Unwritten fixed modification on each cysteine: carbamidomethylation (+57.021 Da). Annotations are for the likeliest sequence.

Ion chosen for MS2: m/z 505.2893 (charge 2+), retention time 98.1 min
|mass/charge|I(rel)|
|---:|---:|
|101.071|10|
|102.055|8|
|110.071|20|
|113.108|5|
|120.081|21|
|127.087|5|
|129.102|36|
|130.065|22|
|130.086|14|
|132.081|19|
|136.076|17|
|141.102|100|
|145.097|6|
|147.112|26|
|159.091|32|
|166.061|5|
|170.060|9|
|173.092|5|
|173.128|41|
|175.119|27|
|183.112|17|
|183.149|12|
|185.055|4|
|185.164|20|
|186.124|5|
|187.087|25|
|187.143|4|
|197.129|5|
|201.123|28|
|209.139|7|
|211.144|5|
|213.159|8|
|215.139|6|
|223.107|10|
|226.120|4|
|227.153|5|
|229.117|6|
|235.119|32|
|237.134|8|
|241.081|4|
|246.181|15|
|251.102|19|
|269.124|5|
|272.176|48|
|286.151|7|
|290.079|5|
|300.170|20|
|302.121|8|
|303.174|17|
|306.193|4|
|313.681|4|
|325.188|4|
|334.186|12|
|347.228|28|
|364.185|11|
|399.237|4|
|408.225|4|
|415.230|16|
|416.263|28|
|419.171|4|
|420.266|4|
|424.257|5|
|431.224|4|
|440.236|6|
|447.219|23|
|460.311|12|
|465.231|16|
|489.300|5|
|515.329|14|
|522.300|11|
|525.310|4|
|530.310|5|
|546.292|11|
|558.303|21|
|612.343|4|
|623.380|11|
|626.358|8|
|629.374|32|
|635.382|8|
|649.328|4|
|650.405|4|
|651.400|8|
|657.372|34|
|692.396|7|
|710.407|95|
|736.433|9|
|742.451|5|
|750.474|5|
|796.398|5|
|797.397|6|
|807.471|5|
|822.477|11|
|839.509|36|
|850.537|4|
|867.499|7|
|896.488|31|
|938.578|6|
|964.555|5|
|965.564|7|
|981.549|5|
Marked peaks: y1 147.112, y2 246.181, y3 347.228, y4 460.311, y5 623.380, y6 710.407, y7 896.488, b2 300.170, y1-H2O 129.102, y1-NH3 130.086, y6-H2O 692.396, y7-NH3²⁺ 440.236, a2 272.176, int. SYL 364.185, int. SYLT 465.231, imm. Y 136.076, imm. W 159.091
Match: LWSYLTVK - 99%
Chemical formula: C50H76N10O12
Precursor mass error: -0.4 ppm
Explained intensity: 30%
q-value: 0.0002
Source protein: Inter-alpha-trypsin inhibitor heavy chain H5 (Itih5, Q8BJD1)
Protein positions: 576-583
Protein's organism: Mus musculus
Measured neutral mass: 1008.564 Da
Order not fixed by the main ion series: none
Likely interfering peptide: EVLPHVPLNVIQR (3+, m/z 505.30): y1 175.119, b2 229.117, y2 303.174, y3 416.263, y4 515.329, y5 629.374, y6 742.451, y7 839.509, y8 938.578

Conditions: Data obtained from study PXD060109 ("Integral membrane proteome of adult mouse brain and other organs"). Source species: Mus musculus. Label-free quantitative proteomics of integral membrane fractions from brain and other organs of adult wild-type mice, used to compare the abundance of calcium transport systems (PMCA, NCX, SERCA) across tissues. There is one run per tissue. Digested with trypsin.